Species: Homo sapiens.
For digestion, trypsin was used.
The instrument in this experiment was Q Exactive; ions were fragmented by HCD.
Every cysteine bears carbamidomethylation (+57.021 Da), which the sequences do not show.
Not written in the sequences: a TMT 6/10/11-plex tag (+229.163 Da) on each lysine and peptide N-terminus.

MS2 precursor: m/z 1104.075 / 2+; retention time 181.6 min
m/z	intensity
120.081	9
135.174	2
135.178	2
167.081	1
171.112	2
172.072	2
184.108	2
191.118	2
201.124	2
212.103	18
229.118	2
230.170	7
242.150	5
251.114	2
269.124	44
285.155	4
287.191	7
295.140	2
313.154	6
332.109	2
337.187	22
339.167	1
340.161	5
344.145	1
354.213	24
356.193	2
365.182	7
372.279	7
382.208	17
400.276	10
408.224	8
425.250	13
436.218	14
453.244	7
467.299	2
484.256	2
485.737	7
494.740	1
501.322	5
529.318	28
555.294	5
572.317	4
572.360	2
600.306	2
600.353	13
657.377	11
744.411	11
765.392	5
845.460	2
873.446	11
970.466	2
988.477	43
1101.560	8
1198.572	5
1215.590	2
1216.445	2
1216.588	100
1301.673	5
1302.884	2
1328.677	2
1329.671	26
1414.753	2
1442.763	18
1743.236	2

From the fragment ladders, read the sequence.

With m/z 1104.075 and charge 2+, the precursor has a neutral mass of 2206.135 Da.

Start at 1.007 (a proton) and follow the b series from the N-terminus:
b1 287.191: +286.184 = G with the terminal +229.16
b2 400.276: +113.085 = L/I
b3 529.318: +129.042 = E
b4 600.353: +71.035 = A
b5 657.377: +57.024 = G
b6 744.411: +87.034 = S
b7 873.446: +129.035 = E
b8 988.477: +115.031 = D
b9 1101.560: +113.083 = L/I
b10 1216.588: +115.028 = D
b11 1329.671: +113.083 = L/I
b12 1442.763: +113.092 = L/I
The last b ion falls 746.37 short of MH+ minus water, which corresponds to an open gap

Sequence with mass gaps: GLEAGSEDLDLL[746.37 Da]. Leu and Ile weigh the same, so both are written L.

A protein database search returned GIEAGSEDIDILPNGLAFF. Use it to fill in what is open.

PNGLAFF accounts for the 746.37 gap (calc. 746.375).
Whole peptide: calculated 2206.136 Da, measured 2206.135.

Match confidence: 0.99
Ions assigned: 120.081 = F immonium, 171.112 = internal-GL, 172.072 = internal-NG, 184.108 = internal-PN-CO, 201.124 = internal-DI-CO, 212.103 = internal-PN, 229.118 = internal-DI, 230.170 = cleaved tag, 242.150 = internal-GLA, 269.124 = internal-PNG, 285.155 = internal-NGL, 287.191 = b1, 313.154 = y2, 332.109 = internal-SED, 344.145 = internal-DID, 356.193 = internal-NGLA, 372.279 = a2, 382.208 = internal-LPNG, 400.276 = b2, 453.244 = internal-PNGLA, 501.322 = a3, 529.318 = b3, 572.360 = a4, 600.353 = b4, 657.377 = b5, 744.411 = b6, 765.392 = y7, 845.460 = a7, 873.446 = b7, 970.466 = b8-H2O, 988.477 = b8, 1101.560 = b9, 1198.572 = b10-H2O, 1216.588 = b10, 1301.673 = a11, 1329.671 = b11, 1414.753 = a12, 1442.763 = b12